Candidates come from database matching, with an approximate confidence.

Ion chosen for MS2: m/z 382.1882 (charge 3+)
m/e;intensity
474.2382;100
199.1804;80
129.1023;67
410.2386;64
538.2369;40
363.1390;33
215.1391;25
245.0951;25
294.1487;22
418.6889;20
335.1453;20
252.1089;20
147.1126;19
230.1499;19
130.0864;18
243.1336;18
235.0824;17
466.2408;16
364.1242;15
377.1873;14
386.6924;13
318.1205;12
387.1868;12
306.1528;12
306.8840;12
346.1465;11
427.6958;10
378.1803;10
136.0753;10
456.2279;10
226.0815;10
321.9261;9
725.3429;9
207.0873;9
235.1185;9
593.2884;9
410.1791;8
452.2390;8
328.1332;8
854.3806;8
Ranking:
1) LIENHPM[Oxidation]M[Oxidation]K	0.90
Modifications: oxidation on M7 and oxidation on M8 | Formula: C48H81N13O15S2 | Bonds covered: 3 of 8 | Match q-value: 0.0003 | Measured neutral mass: 1143.543 Da | Order not shown by the fragments: L1-H5, P6-M7
Peak identities: 129.1023 [y1-H2O] | 130.0864 [y1-NH3] | 147.1126 [y1] | 199.1804 [a2] | 230.1499 [y2-CH4SO] | 294.1487 [y2] | 377.1873 [y3-CH4SO] | 474.2382 [y4-CH4SO] | 538.2369 [y4] | 725.3429 [y6-CH4SO] | 854.3806 [y7-CH4SO]

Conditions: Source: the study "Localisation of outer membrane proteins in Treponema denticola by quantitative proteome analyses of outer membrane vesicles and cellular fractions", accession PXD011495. The biological material was derived from Treponema denticola ATCC 35405. The sample: strain: ATCC 35405. The sample was digested using trypsin. Measured on Q Exactive (HCD).